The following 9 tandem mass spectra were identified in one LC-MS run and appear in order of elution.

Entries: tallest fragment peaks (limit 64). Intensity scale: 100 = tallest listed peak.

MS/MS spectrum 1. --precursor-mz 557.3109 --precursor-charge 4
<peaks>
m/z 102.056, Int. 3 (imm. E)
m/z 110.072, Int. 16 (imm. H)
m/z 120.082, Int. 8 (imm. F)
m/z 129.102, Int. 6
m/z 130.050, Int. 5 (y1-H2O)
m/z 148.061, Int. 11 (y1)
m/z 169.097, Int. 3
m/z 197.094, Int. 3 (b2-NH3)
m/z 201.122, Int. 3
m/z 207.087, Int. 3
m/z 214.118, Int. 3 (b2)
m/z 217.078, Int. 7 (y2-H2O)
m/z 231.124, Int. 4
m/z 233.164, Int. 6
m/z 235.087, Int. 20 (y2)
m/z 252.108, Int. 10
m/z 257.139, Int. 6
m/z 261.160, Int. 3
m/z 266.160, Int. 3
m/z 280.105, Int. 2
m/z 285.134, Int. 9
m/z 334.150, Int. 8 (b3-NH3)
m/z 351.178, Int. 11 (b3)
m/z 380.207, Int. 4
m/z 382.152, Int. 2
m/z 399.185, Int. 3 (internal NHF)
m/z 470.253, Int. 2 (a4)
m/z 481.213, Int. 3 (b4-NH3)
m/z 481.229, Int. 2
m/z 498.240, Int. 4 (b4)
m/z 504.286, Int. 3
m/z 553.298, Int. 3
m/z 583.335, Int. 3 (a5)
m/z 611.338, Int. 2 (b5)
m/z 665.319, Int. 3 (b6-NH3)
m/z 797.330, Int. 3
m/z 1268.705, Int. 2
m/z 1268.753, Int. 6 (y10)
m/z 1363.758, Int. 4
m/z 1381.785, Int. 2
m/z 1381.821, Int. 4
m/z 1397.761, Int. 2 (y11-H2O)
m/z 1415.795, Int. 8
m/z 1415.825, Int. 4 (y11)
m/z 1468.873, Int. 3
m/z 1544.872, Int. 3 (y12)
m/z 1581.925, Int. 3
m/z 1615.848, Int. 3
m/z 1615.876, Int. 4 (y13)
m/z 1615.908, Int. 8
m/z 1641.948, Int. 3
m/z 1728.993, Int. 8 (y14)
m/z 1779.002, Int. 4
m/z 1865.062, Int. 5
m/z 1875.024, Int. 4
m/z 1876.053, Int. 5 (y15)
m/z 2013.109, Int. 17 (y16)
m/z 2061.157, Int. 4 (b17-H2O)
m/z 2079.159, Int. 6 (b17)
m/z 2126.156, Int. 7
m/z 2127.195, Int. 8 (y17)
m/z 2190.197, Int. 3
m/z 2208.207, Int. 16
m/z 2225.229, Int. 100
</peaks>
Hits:
- VNHFIAEFKRKHKKDISE, probability 99%
Precursor error: +3.4 ppm
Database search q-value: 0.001
Taxon: Homo sapiens
Measured neutral mass: 2225.214 Da

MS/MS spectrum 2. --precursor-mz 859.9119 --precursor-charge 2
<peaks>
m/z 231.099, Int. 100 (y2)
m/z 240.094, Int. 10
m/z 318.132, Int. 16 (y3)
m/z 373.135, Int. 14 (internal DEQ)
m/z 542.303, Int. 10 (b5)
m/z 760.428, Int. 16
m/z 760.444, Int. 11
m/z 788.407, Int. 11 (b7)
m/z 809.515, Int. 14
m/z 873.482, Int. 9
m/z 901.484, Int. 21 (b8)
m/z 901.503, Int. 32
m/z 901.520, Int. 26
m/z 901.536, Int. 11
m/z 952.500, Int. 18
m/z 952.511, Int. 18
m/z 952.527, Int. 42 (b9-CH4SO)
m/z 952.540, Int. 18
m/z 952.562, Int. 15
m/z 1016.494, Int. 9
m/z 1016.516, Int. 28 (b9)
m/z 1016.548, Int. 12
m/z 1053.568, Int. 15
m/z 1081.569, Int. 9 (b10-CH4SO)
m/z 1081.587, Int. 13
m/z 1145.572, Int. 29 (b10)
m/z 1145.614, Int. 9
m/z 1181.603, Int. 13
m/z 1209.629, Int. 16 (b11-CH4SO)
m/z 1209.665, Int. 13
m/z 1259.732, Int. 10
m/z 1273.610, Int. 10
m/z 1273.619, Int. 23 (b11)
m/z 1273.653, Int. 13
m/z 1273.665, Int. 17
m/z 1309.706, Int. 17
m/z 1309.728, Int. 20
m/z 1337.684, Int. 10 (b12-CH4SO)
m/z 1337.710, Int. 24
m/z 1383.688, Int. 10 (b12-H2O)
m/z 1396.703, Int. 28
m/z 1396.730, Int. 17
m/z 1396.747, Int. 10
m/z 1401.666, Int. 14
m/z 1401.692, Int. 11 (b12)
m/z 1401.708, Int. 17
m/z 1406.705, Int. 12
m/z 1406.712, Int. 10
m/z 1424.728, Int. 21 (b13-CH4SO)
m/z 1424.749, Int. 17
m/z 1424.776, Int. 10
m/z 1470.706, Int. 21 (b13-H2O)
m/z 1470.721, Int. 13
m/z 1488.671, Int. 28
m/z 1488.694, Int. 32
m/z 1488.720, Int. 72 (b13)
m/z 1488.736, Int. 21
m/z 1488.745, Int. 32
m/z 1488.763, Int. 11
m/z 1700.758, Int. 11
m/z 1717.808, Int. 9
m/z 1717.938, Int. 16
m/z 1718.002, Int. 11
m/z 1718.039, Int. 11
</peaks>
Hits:
- SAINRM[Oxidation]VIDEQQSPD, probability 99%
Precursor error: +8.8 ppm
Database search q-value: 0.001
Taxon: Homo sapiens
Measured neutral mass: 1717.809 Da

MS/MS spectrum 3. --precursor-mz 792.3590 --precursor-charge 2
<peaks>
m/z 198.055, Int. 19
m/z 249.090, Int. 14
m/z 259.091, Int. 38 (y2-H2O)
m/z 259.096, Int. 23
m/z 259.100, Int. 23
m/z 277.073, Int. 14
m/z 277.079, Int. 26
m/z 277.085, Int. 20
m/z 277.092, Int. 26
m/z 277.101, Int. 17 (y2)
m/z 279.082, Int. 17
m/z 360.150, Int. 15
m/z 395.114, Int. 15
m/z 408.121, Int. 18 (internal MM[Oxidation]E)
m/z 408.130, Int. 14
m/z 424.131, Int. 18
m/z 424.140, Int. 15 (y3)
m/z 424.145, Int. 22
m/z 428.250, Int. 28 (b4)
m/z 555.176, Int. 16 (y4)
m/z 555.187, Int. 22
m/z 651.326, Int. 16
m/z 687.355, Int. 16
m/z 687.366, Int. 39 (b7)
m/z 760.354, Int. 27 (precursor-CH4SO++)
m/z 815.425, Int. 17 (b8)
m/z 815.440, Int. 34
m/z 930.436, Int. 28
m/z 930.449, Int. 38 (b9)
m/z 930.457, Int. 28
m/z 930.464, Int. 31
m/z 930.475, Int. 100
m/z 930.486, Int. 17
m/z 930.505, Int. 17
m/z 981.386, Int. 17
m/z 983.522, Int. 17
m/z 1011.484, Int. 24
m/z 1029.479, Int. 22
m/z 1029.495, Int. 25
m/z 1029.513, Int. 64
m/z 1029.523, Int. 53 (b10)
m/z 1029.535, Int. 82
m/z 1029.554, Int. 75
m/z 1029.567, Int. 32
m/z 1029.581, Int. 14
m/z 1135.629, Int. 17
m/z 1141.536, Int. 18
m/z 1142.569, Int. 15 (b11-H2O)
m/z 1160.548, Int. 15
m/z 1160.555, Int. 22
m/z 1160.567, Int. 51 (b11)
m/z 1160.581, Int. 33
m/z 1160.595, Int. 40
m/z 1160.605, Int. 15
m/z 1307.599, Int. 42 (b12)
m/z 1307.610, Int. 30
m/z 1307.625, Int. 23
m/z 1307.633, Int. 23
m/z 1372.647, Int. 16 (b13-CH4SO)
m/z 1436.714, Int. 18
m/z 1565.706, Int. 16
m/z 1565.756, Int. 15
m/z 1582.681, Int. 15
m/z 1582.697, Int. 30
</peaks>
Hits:
- KGEISATQDVMM[Oxidation]EE, probability 98%
Precursor error: +11.3 ppm
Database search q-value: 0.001
Taxon: Homo sapiens
Measured neutral mass: 1582.703 Da

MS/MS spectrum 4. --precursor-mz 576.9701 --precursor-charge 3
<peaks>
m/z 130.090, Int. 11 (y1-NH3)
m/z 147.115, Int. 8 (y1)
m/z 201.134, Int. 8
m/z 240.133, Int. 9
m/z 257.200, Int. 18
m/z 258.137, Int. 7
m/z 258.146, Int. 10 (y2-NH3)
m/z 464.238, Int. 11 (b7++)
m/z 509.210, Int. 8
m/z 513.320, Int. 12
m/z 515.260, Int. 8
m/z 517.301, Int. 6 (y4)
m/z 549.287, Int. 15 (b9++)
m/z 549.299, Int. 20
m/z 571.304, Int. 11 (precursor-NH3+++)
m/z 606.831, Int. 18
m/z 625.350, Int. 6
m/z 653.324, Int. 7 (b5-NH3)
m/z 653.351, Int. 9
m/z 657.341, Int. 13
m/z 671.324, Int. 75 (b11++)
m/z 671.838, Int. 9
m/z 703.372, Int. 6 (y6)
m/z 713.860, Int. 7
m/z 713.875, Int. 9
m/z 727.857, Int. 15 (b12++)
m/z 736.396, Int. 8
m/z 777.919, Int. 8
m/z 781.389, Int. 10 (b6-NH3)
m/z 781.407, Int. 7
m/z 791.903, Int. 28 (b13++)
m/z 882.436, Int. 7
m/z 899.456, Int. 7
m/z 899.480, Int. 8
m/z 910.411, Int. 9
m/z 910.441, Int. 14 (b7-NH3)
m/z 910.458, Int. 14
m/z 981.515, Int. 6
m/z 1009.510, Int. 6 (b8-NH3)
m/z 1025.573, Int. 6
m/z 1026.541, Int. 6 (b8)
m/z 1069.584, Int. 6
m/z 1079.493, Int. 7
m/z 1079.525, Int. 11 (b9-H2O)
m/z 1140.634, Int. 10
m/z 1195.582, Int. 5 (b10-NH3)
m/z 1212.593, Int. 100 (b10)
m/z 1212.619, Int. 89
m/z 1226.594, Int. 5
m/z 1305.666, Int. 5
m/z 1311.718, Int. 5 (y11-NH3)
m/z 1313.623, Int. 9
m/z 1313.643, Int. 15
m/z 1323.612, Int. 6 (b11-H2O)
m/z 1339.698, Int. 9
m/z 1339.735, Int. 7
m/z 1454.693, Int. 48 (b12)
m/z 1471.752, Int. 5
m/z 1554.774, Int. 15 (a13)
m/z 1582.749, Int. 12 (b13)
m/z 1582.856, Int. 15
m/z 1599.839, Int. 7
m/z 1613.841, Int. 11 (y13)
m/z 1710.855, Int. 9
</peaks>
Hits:
- DRERIQEVADELQK, probability 99%
Precursor error: +4.8 ppm
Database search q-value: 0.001
Taxon: Homo sapiens
Measured neutral mass: 1727.888 Da

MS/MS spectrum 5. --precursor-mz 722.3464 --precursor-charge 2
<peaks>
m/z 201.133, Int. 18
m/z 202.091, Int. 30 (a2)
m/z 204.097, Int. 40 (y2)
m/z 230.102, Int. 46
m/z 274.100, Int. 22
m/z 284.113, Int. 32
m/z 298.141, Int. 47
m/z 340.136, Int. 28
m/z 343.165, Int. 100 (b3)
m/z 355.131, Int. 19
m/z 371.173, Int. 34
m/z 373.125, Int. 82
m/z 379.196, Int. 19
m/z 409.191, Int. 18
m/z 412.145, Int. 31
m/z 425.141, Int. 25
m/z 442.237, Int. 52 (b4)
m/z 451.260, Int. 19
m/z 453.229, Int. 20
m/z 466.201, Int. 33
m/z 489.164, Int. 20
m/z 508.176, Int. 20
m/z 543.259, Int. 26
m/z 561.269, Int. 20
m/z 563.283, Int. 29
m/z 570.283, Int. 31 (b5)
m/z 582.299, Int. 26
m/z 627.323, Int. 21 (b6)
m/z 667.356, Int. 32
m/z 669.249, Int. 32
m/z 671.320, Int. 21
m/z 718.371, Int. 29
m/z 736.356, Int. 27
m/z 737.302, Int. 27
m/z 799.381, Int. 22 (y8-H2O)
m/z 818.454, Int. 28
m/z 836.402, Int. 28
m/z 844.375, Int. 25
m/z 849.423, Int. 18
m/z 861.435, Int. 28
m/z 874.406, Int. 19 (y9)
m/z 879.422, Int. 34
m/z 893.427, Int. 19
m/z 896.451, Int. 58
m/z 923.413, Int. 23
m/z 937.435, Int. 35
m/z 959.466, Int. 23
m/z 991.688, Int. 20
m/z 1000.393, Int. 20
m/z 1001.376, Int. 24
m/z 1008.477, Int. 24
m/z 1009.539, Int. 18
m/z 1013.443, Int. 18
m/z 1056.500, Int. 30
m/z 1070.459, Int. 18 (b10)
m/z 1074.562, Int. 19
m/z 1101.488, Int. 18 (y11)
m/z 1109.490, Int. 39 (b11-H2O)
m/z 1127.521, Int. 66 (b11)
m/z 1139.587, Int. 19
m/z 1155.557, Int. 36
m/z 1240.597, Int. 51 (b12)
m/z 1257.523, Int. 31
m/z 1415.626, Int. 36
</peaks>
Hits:
- NDIVQGAEDQGIQG, probability 99%
Precursor error: +10.0 ppm
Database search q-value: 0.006
Taxon: Homo sapiens
Measured neutral mass: 1442.678 Da

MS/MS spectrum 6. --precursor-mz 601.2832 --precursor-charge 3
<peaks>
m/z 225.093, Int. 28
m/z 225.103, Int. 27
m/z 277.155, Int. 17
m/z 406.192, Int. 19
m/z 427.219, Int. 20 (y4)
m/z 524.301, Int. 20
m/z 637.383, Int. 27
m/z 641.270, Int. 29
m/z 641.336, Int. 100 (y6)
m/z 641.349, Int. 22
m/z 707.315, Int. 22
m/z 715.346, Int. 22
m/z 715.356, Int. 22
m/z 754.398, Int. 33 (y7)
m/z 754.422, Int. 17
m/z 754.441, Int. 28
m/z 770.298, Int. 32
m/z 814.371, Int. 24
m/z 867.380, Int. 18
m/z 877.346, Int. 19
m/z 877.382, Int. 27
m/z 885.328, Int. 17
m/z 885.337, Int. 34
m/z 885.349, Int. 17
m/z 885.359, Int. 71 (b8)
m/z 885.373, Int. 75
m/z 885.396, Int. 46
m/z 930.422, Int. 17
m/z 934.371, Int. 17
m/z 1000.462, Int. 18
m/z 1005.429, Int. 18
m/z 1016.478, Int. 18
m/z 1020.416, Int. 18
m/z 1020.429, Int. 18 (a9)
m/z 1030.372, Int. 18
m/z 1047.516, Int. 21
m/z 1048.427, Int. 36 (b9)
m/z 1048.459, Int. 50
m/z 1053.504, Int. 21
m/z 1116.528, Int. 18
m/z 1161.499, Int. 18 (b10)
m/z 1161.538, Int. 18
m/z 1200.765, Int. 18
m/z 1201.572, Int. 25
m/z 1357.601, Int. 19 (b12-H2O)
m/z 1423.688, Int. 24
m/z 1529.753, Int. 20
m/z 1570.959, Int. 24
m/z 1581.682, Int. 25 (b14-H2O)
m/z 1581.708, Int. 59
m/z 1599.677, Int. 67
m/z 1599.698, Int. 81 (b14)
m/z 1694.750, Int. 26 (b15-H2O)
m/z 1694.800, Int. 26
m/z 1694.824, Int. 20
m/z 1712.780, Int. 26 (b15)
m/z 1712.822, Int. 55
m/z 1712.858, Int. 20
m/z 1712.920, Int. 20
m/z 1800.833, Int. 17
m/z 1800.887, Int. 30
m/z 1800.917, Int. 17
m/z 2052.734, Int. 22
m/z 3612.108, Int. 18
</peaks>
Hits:
- GPKDEDQDYIVDHSIA, probability 90%
Precursor error: +6.2 ppm
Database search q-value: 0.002
Taxon: Homo sapiens
Measured neutral mass: 1800.828 Da

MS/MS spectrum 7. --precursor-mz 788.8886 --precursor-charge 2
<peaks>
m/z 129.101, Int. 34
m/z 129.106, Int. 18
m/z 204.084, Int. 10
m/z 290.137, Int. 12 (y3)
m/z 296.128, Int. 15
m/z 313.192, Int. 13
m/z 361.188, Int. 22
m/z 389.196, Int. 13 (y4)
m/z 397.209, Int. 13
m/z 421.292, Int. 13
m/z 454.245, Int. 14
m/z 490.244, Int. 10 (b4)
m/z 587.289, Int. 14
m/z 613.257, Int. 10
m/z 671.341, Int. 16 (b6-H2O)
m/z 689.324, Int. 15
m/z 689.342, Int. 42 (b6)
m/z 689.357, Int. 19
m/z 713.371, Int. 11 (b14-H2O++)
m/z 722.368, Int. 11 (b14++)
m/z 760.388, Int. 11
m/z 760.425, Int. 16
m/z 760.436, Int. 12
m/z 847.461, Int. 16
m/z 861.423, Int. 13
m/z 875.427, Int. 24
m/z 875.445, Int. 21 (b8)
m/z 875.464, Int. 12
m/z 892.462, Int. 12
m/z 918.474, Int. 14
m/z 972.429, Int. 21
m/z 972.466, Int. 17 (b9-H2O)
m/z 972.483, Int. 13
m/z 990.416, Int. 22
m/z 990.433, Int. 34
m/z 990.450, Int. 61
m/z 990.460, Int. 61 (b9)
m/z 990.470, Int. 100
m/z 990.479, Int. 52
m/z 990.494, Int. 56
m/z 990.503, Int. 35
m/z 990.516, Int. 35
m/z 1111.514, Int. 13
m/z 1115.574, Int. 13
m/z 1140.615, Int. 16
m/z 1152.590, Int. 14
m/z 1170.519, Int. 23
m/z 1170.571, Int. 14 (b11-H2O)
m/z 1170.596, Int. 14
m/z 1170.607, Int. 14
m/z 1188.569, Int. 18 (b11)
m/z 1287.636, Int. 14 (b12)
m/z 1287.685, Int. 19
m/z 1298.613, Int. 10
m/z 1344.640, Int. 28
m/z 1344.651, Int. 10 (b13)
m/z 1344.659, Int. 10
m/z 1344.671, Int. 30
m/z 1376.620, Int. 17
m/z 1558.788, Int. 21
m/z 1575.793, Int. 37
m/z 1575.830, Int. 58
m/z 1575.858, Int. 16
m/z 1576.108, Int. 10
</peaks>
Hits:
- EGRFAQVSDPTVGVD, probability 99%
Precursor error: +6.2 ppm
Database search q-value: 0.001
Taxon: Homo sapiens
Measured neutral mass: 1575.763 Da

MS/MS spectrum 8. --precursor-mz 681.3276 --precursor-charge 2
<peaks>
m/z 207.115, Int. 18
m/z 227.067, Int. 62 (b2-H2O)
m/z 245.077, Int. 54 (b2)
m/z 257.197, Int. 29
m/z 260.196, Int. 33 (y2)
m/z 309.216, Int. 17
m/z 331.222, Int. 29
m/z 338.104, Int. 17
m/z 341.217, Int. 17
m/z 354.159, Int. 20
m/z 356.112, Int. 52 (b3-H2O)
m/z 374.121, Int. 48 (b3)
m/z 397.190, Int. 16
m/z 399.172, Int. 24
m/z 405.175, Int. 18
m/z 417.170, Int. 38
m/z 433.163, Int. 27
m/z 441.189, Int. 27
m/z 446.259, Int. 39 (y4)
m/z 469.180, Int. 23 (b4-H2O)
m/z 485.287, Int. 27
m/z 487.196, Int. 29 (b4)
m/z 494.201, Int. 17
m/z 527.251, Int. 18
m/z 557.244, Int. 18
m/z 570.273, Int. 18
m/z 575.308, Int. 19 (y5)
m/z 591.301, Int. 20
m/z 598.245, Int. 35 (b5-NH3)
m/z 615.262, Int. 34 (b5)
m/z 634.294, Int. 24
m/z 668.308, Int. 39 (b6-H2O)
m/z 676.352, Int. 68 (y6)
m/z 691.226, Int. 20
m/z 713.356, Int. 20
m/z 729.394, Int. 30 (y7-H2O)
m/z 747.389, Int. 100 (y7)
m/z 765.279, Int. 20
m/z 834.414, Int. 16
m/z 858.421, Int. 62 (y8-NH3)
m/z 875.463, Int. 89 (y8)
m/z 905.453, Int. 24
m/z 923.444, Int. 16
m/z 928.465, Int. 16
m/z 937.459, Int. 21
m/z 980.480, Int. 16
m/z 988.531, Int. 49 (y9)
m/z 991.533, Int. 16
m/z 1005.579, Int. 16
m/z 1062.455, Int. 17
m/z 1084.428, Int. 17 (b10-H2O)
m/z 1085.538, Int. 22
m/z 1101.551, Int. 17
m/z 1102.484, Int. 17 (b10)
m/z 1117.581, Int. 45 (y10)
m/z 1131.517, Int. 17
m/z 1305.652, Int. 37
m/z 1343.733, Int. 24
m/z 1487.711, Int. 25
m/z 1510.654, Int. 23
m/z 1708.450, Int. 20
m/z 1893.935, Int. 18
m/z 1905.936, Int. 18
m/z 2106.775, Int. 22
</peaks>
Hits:
- EDELQATEDAKL, probability 99%
Precursor error: +3.6 ppm
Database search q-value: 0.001
Measured neutral mass: 1360.641 Da

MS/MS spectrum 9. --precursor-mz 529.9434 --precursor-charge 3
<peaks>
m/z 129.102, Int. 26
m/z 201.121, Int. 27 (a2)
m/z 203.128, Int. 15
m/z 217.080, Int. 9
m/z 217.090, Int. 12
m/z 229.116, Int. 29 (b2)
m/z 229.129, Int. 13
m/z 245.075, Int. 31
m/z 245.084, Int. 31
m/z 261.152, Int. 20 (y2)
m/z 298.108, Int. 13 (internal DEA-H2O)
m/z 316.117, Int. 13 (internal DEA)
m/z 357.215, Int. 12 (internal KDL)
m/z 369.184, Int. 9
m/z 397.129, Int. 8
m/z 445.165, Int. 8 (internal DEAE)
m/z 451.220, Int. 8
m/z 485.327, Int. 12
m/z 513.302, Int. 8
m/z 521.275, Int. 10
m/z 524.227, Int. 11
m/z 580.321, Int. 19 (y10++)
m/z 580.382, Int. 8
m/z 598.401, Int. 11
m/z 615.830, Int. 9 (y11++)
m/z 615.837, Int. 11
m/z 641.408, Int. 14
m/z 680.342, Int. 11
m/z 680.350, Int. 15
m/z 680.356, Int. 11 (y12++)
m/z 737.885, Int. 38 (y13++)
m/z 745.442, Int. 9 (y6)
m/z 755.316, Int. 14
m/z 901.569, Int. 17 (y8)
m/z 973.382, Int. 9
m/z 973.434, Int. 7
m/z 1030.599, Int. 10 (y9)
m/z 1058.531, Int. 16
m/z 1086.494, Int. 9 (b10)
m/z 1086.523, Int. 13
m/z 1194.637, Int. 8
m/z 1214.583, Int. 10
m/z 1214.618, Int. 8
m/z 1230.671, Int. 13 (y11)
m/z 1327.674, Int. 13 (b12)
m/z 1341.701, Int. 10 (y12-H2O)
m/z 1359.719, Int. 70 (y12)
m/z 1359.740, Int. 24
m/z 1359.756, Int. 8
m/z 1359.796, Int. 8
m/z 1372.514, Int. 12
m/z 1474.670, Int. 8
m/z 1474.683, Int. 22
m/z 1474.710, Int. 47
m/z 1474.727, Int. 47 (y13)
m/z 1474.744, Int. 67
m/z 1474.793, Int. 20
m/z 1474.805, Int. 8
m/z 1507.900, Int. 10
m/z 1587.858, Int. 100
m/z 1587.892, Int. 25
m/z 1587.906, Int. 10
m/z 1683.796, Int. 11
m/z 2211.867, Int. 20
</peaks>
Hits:
- IDEAEEGVKDLKIE, probability 99%
Precursor error: +2.8 ppm
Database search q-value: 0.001
Taxon: Homo sapiens
Measured neutral mass: 1586.808 Da

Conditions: The sample comes from Homo sapiens. Enzyme field: none; sample not digested. Note that the instrument was TripleTOF 5600.